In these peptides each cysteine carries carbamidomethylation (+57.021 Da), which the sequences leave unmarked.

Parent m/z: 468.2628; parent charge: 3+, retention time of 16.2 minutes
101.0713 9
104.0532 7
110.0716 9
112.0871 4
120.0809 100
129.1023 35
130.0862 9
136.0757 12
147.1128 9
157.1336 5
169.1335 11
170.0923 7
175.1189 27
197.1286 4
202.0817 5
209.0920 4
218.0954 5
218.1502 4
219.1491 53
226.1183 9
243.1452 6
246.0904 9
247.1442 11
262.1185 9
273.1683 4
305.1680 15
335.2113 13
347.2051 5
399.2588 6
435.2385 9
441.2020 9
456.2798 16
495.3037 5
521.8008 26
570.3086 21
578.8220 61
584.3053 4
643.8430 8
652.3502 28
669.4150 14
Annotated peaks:
y1	175.1189
y6	669.4150
y6^2+	335.2113
y7^2+	399.2588
y8^2+	456.2798
y9^2+	521.8008
y10^2+	578.8220
y11^2+	652.3502
y11^3+	435.2385
b2	247.1442
y10-NH3^2+	570.3086
y11-NH3^2+	643.8430
a2	219.1491
int. NM-CO	218.0954
int. PGA	226.1183
int. NK	243.1452
int. NM	246.0904
int. FN	262.1185
int. PGALR	495.3037
Imm-M	104.0532
Imm-R-NH3	112.0871
Imm-F	120.0809
Matches: {"VFNMNKPGALRR": 0.99}
Mods: none; Chemical formula: C61H103N21O15S; Theoretical neutral mass: 1401.7663 Da; Cleavages seen: 7 of 11; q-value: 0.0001; Protein: Uridylate kinase (pyrH, B6EK55); Protein positions: 217-228; Residues whose order the peaks leave open: P7-R11

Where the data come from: organism=Aliivibrio salmonicida LFI1238. Sample conditions: strain: LFI1238; medium: minimal medium with 1% beta-chitin as sole carbon source; time: mid-exponential phase. Cleavage enzyme: trypsin. Instrument: Q Exactive (fragmentation by HCD).